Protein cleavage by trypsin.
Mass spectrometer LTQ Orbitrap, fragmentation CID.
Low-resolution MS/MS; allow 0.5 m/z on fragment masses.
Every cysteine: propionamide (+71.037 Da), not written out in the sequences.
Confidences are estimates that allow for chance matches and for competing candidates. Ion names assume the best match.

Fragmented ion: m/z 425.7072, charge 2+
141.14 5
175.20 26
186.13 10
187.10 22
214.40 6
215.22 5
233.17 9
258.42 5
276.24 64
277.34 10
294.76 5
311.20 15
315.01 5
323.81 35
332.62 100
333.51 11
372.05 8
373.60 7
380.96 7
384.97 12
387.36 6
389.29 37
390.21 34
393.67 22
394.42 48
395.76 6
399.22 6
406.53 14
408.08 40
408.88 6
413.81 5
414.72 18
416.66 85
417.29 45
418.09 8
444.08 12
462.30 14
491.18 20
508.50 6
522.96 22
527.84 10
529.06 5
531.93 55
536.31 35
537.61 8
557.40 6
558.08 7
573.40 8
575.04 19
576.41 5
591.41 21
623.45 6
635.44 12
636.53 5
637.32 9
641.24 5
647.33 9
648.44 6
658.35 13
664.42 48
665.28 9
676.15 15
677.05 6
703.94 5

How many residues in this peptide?
Residue count: 7.

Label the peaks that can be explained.
332.62	y5^2
416.66	prec-H2O^2
276.24	y2
664.42	y5
389.29	y3
536.31	y4
175.20	y1
187.10	b2
462.30	b4
658.35	b6-H2O
665.28	y5+i
647.33	y5-NH3
557.40	b5-H2O

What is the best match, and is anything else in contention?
{"ADQM[Oxidation]ITR": "99%"}

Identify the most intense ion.
Peak m/z 332.62 -> y5^2: the last 5 residues (QMITR), charge 2+.

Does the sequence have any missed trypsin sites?
No site was missed.